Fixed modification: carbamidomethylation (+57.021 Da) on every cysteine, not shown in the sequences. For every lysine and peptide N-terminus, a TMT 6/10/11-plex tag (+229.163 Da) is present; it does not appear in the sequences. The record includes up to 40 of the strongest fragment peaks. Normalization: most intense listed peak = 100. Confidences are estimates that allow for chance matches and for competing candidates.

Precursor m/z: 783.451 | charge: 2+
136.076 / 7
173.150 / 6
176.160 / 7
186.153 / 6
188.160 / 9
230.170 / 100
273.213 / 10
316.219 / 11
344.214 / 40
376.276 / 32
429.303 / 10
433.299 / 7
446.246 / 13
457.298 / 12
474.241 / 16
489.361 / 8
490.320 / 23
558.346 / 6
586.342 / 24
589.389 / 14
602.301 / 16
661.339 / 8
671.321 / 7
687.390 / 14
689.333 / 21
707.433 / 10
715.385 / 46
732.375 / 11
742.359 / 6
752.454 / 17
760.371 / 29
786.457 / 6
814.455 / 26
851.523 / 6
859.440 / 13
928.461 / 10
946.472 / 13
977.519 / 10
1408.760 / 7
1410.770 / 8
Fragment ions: 230.17 tag ion | 715.39 b4 | 344.21 b1 | 376.28 y1 | 814.46 b5 | 586.34 b3 | 490.32 y3 | 752.45 y5 | 687.39 a4 | 589.39 y4 | 457.30 b2 | 316.22 a1 | 429.30 a2 | 977.52 b6 | 136.08 immonium Y | 433.30 y2 | 786.46 a5 | 558.35 a3 | 851.52 y6
Proposed peptide: NIEEVYVGGK (0.99)
Molecular formula: C65[13C]8H118N14[15N]2O21
Calculated mass: 1564.8867 Da
Matched intensity: 64%
Bonds covered: 9 of 9
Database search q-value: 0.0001
Source protein: Guanine deaminase (GDA, Q9Y2T3)
Protein positions: 436-445
Taxon: Homo sapiens

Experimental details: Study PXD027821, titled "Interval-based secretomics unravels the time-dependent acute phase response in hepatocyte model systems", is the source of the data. The sample is from Homo sapiens. Experimental condition: material: secretome (cell culture supernatant). Cleaved with trypsin. MS used: Q Exactive.